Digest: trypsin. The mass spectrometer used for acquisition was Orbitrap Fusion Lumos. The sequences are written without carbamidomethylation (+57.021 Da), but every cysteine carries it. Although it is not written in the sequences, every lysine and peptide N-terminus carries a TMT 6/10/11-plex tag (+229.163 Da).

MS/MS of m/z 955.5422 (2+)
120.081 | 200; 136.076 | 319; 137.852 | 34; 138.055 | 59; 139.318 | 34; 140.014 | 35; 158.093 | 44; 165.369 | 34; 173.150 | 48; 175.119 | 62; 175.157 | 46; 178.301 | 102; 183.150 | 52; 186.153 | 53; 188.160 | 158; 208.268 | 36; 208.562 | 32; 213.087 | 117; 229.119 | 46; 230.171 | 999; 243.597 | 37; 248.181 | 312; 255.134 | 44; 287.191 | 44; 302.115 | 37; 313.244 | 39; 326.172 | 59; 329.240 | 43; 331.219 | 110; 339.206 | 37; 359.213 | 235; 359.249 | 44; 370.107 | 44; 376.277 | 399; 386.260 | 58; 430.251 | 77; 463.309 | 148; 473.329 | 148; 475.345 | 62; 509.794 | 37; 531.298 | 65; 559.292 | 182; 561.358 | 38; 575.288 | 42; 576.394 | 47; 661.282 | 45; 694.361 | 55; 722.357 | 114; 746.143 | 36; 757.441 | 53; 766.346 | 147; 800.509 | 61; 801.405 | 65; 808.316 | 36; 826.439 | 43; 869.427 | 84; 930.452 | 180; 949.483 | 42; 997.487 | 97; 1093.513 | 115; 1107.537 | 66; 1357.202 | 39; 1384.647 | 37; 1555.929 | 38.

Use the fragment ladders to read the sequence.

The precursor has m/z 955.5422 and charge 2+, which gives a neutral mass of 1909.070 Da.

y series, read from the C-terminus, starting from water plus a proton (19.018):
y1 376.277: +357.259 = K(+229.16)
y2 475.345: +99.068 = V
y ion 800.509: +325.164 = a gap (residues unknown)
MH+ minus the last y ion: 1109.57 = a gap (residues unknown)

b-ion ladder, read starting at the N-terminus, from a single proton (1.007):
b1 359.213: +358.206 = E with the terminal +229.16
b2 430.251: +71.038 = A
b3 559.292: +129.041 = E
b4 722.357: +163.065 = Y
b5 869.427: +147.070 = F
b6 997.487: +128.060 = Q

Across the two ladders, b 997.487 to the complement of y 800.509: 113.09 = L/I

What the steps support is EAEYFQL{325.164}VK; they leave the rest open. Read L as L or I.

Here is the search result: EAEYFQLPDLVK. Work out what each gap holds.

The gap of 325.164 is PDL, calculated 325.164.
Calculated mass 1909.060 Da; observed 1909.070 Da.

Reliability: 99%
Fragment ions: {"imm(F)": 120.081, "imm(Y)": 136.076, "whole tag": 230.171, "internal-LPD": 326.172, "a1+": 331.219, "internal-QLP": 339.206, "b1+": 359.213, "y1-NH3+": 359.249, "y1+": 376.277, "b2+": 430.251, "y2+": 475.345, "a3+": 531.298, "b3+": 559.292, "a4+": 694.361, "b4+": 722.357, "y5+": 800.509, "b5+": 869.427, "b6+": 997.487}